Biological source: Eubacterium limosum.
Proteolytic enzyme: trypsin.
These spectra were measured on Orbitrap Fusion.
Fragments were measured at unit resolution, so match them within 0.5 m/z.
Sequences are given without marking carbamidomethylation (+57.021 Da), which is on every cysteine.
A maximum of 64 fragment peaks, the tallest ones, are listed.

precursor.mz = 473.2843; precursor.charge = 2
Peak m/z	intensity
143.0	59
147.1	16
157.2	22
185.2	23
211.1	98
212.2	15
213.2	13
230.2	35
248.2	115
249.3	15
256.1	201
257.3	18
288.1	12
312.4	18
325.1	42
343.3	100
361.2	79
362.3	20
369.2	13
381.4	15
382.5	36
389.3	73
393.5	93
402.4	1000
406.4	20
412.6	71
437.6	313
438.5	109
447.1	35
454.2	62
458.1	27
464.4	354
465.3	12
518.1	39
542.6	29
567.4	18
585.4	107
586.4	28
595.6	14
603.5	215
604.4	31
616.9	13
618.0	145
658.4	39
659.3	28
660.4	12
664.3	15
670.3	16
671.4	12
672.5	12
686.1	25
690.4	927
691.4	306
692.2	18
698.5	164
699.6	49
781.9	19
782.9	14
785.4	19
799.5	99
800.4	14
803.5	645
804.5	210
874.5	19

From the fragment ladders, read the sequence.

The precursor's neutral mass is 944.554 Da, given m/z 473.2843 and charge 2+.

y ladder from the C-terminus, baseline water + proton = 19.018:
y2 248.2: +229.2 = a gap, perhaps D + N, or K/Q + T
y3 361.2: +113.0 = L/I
y5 603.5: +242.3 = a gap, perhaps E + L/I, or K/Q + N
y6 690.4: +86.9 = S
y7 803.5: +113.1 = L/I
Subtract the last y ion from the whole peptide (MH+): 142.1 = perhaps A + A

For the b series, read from the N-terminus and start from a proton (1.007):
b2 143.0: +142.0 = perhaps A + A
b3 256.1: +113.1 = L/I
b4 343.3: +87.2 = S
b6 585.4: +242.1 = a gap, perhaps E + L/I, or K/Q + N
b7 698.5: +113.1 = L/I
b8 799.5: +101.0 = T
MH+ less water exceeds the last b ion by 128.1, corresponding to K/Q

Together the steps give [142.0 Da]LS[242.1 Da]LT(K/Q), with each open stretch written as its mass. Leu and Ile weigh the same, so both are written L.

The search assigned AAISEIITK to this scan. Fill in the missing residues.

AA accounts for the 142.0 gap (calc. 142.074).
EI accounts for the 242.1 gap (calc. 242.127).
Peptide mass: 944.554 Da (calculated).

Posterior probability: 99%
Marked peaks: 248.2 is y2; 361.2 is y3; 603.5 is y5; 690.4 is y6; 803.5 is y7; 402.4 is y7++; 437.6 is y8++; 143.0 is b2; 256.1 is b3; 343.3 is b4; 585.4 is b6; 698.5 is b7; 799.5 is b8; 230.2 is y2-H2O; 393.5 is y7-H2O++; 325.1 is b4-H2O; 454.2 is b5-H2O; 464.4 is prec-H2O++; 362.3 is y3 isotope; 604.4 is y5 isotope; 691.4 is y6 isotope; 699.6 is b7 isotope; 800.4 is b8 isotope; 804.5 is y7 isotope